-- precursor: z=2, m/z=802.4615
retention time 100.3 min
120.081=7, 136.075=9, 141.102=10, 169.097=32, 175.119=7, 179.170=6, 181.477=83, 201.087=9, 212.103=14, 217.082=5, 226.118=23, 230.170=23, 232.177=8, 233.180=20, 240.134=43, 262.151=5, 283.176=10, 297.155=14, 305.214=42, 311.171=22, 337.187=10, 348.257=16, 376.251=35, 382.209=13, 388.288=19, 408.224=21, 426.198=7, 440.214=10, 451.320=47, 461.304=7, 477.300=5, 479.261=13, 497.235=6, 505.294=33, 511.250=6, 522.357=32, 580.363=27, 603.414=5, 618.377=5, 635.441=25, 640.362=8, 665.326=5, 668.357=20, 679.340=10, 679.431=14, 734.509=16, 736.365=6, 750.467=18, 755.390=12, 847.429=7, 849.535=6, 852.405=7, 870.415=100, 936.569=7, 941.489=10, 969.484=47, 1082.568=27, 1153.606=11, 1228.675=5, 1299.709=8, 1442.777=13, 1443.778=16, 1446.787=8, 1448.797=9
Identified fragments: 136.075 = imm(Y), 305.214 = intact tag, 348.257 = a1, 376.251 = b1, 451.320 = y1, 477.300 = a2, 505.294 = b2, 522.357 = y2, 635.441 = y3, 640.362 = a3, 668.357 = b3, 734.509 = y4, 755.390 = b4, 849.535 = y5, 852.405 = b5-H2O, 870.415 = b5, 936.569 = y6, 941.489 = a6, 969.484 = b6, 1082.568 = b7, 1153.606 = b8, 1228.675 = y8
Putative IDs:
1. (+304.21)-AEYSDVLAK(+304.21) (99%)
Molecular formula: C60[13C]14H120N12[15N]4O22
Calculated monoisotopic mass: 1602.9114 Da
Precursor mass error: -1.9 ppm
Backbone bonds with an ion: 8 of 8
Observed mass: 1602.908 Da
Order not fixed by the main ion series: none

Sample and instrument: Species listed for the study: Homo sapiens and Mus musculus. Sample details: run type: fraction series; material: hippocampus; tmt channels: wild type and Crbn knockout mice (4 each); fraction: 4. The sample was digested using trypsin. The fragmentation method was HCD, and the measurements were made on Orbitrap Eclipse.